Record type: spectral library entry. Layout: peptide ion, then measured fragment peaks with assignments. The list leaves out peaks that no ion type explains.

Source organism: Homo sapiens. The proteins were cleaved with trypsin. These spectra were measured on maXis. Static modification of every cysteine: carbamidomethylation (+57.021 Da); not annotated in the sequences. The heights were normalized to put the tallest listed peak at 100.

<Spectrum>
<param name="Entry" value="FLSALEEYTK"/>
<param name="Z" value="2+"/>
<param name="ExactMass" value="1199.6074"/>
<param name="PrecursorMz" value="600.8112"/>
<m_z>261.161 540.265 651.297 669.309 782.393 853.424 922.449 940.464 1035.527 1053.548</m_z>
<I>3 7 2 14 19 19 4 100 2 5</I>
<assignment>"b2" "y4" "y5-H2O" "y5" "y6" "y7" "y8-H2O" "y8" "y9-H2O" "y9"</assignment>
</Spectrum>
ID confidence: 0.99